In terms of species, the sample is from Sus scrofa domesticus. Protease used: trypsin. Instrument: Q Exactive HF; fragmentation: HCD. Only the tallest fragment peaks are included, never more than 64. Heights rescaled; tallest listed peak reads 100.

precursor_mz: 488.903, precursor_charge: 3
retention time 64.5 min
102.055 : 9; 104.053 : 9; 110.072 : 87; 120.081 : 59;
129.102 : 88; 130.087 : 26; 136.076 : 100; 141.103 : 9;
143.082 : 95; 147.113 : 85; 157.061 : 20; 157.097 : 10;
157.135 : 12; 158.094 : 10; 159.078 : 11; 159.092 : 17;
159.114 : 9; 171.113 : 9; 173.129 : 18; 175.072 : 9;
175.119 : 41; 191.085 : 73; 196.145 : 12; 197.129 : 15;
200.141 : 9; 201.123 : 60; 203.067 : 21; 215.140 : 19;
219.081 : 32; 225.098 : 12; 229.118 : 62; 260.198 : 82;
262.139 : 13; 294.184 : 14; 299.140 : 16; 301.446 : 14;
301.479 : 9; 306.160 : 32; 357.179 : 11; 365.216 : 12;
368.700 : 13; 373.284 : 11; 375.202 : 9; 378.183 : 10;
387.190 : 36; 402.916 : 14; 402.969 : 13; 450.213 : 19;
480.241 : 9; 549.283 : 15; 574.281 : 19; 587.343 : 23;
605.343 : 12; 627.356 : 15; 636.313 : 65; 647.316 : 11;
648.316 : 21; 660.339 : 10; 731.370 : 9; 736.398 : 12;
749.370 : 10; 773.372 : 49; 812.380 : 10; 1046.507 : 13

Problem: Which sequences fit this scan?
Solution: SMVTSSVHSVMGSR
Confidence: 0.99
Runners-up: none found

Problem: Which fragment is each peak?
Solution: 175.119 is y1, 450.213 is y4, 549.283 is y5, 636.313 is y6, 773.372 is y7, 387.190 is y7++, 480.241 is y9++, 1046.507 is y10, 574.281 is y11++, 219.081 is b2, 158.094 is y1-NH3, 378.183 is y7-H2O++, 191.085 is a2, 104.053 is immonium M, 110.072 is immonium H